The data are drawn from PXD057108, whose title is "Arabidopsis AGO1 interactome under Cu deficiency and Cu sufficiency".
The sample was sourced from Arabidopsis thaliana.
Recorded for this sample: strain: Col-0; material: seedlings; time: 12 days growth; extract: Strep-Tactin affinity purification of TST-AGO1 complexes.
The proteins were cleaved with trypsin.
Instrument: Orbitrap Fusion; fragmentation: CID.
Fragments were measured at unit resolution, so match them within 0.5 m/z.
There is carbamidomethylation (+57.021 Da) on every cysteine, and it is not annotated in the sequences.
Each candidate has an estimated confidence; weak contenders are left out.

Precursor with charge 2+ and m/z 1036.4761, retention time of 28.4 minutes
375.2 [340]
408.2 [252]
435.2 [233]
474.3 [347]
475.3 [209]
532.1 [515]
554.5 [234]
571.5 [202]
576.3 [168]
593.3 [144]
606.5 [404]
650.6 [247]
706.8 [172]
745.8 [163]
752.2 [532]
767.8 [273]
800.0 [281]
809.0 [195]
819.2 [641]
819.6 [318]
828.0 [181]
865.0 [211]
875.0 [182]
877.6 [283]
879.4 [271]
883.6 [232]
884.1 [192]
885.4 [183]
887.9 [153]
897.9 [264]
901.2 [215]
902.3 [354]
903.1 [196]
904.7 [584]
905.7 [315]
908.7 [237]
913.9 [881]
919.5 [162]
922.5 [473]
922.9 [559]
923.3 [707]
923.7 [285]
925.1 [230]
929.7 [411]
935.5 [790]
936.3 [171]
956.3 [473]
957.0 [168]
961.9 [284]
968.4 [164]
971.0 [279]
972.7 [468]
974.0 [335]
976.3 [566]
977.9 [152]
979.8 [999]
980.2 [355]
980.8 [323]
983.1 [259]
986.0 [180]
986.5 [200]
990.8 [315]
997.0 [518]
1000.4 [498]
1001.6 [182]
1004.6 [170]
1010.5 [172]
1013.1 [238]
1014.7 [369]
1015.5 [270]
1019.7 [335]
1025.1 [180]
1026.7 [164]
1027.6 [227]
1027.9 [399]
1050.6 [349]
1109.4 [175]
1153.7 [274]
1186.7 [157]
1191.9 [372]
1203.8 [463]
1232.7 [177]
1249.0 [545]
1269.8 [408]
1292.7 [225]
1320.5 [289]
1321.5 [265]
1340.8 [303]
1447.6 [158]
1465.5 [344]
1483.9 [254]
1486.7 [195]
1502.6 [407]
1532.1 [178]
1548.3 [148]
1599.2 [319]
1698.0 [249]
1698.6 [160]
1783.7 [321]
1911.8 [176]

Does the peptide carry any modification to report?
No, none.

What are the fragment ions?
375.2 [y3]; 474.3 [y4]; 752.2 [y6]; 1153.7 [y10]; 935.5 [y16++]; 986.0 [y17++]; 919.5 [b8]; 1320.5 [b12]; 800.0 [b14++]; 902.3 [b8-NH3]; 576.3 [a5]; 1027.6 [p-H2O++]; 1321.5 [b12 isotope]

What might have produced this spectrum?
{"TTTYHNNSQSSVYDVNNK": "99%"}

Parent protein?
Protein transport protein SEC16A homolog (MAG5, Q9FGK9), residues 367 to 384; the same sequence is also encoded elsewhere (other genes: 4).

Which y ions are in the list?
y3, y4, y6, y10, y16 and y17.

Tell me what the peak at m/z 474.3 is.
The ion observed at m/z 474.3 is y4. It represents the last 4 residues (VNNK), charge 1+.

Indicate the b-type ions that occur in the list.
b8, b12 and b14.